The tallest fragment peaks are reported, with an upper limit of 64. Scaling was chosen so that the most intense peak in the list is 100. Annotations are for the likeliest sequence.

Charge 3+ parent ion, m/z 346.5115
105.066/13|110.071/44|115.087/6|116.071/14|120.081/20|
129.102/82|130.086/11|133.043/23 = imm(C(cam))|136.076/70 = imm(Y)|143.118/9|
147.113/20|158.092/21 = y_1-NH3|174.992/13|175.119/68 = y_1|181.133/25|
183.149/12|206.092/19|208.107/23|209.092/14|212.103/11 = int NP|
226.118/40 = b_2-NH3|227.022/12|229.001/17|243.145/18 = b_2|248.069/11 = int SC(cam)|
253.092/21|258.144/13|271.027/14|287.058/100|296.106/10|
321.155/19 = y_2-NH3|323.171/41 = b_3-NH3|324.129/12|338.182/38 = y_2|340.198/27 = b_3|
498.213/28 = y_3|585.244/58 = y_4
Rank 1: KNPLSC(cam)YR, very high, 99%
Chemical formula: C44H72N14O13S
Monoisotopic mass: 1036.5124 Da
Precursor mass error: +0.3 ppm
Protein match: Afamin (Afm, P36953)
Location: 388-395
Neutral mass: 1036.513 Da
Stretches of unproven order: K1-N2

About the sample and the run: The sample originates from Rattus norvegicus. Sample details: method: nanoLC-MS/MS, data-dependent acquisition, label-free. The digestion used trypsin.